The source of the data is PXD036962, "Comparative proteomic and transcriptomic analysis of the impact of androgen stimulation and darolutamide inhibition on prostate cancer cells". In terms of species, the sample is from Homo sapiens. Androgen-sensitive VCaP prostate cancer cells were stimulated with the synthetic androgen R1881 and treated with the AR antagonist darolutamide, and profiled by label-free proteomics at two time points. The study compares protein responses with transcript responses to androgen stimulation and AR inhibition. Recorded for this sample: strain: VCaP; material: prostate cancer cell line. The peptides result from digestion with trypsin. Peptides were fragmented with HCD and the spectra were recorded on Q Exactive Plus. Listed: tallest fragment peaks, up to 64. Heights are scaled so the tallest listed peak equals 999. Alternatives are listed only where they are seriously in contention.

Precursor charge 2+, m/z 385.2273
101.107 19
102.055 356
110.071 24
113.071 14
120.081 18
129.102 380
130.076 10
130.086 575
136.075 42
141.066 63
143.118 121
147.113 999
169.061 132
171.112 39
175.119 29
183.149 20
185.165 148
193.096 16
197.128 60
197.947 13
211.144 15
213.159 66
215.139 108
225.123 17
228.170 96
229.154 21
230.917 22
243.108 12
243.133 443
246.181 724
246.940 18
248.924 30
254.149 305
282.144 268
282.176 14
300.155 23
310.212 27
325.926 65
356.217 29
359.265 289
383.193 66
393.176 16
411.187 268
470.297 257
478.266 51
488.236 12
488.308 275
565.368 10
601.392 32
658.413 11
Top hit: (pyro)-QIGELVK, probability 65%; else (pyro)-QIEGLVK, probability 10%
Two adjacent residues could be the other way round.
Observed mass: 768.440 Da
Ions assigned, assuming the first:
ion	m/z
y1	147.113
y2	246.181
y3	359.265
y4	488.308
y6	658.413
b2	225.123
b3	282.144
b4	411.187
y1-H2O	129.102
y1-NH3	130.086
y2-H2O	228.170
y2-NH3	229.154
y4-H2O	470.297
b4-H2O	393.176
a2	197.128
a3	254.149
a4	383.193
int IG-CO	143.118
int IG	171.112
int LV-CO	185.165
int LV	213.159
int EL-CO	215.139
int EL	243.133
int IGE	300.155
Imm-K	101.107
Imm-E	102.055